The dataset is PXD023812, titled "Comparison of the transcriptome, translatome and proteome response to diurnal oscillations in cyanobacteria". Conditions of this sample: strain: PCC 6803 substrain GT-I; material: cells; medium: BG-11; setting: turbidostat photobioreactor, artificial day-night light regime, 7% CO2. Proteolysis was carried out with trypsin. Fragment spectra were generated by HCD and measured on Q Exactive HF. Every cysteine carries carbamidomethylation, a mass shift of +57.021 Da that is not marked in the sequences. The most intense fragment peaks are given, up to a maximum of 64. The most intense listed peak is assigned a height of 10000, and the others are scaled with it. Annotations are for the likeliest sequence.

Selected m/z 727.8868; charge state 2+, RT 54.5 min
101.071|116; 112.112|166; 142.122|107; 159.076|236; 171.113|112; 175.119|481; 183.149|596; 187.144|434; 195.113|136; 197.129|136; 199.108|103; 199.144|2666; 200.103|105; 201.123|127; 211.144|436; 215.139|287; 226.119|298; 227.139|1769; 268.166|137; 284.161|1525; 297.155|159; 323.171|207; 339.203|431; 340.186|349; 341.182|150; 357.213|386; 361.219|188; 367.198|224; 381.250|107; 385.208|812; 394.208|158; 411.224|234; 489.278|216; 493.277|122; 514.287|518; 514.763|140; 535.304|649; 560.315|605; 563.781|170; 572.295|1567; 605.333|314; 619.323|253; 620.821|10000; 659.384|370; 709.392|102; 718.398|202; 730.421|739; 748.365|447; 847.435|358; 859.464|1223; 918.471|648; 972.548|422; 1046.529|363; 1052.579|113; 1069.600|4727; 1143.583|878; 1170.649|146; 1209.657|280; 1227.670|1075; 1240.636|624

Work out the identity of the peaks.
175.119 = y1, 619.323 = y5, 748.365 = y6, 847.435 = y7, 918.471 = y8, 1046.529 = y9, 1143.583 = y10, 572.295 = y10(2+), 1240.636 = y11, 620.821 = y11(2+), 215.139 = b2, 514.763 = y9-18(2+), 563.781 = y10-17(2+), 197.129 = b2-18, 187.144 = a2, 171.113 = int AV, 195.113 = int PP, 199.108 = int TP, 200.103 = int QA, 226.119 = int PQ, 297.155 = int PQA, 323.171 = int PPQ, 394.208 = int PPQA, 493.277 = int PPQAV, 101.071 = imm Q

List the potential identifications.
ITPPQAVEALMER 0.99

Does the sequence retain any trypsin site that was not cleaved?
Zero.

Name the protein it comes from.
Glycerol-3-phosphate dehydrogenase [NAD(P)+] (gpsA, P73033), residues 294 to 306.

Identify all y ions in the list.
y1, y5, y6, y7, y8, y9, y10 and y11.

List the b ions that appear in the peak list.
b2.